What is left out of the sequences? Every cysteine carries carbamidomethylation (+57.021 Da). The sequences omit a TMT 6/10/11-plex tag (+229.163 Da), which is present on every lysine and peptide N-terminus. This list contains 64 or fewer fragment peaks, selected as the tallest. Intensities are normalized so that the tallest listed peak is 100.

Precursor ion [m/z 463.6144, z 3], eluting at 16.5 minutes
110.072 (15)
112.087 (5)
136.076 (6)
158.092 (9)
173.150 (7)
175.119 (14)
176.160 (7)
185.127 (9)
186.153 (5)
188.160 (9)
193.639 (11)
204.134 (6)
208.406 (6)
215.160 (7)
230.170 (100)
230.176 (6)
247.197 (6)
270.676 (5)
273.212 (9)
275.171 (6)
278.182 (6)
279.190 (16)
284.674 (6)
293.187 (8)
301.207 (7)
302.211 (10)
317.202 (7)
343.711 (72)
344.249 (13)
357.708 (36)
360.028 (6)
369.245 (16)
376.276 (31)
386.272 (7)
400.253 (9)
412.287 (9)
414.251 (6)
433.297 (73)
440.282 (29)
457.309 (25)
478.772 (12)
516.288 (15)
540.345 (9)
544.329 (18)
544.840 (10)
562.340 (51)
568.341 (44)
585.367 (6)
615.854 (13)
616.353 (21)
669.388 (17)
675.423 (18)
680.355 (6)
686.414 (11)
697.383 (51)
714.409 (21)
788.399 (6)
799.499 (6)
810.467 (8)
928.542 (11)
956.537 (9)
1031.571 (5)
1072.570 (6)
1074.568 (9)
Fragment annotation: imm(R-NH3) at 112.087, b1²⁺ at 193.639, whole tag at 230.170, b3-NH3²⁺ at 284.674, b3²⁺ at 293.187, b4²⁺ at 357.708, y1 at 376.276, b1 at 386.272, b5²⁺ at 414.251, y2 at 433.297, b2-NH3 at 440.282, b2 at 457.309, b6²⁺ at 478.772, y3-H2O at 544.329, y3 at 562.340, b3-NH3 at 568.341, b3 at 585.367, y4 at 675.423, a4 at 686.414, b4-NH3 at 697.383, b4 at 714.409, b5-NH3 at 810.467, a6 at 928.542, b6 at 956.537
Best candidate: RAQELEGK
Chance of being right: 99%
Modified residues: only the fixed ones; Chemical formula: C54[13C]8H107N15[15N]2O18; Theoretical neutral mass: 1387.8189 Da; Mass error: +1.8 ppm; Matched intensity: 58%; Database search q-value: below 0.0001; Protein's organism: Homo sapiens

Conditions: Source organism: Homo sapiens. Protease: trypsin. Fragment spectra were generated by HCD and measured on Q Exactive HF.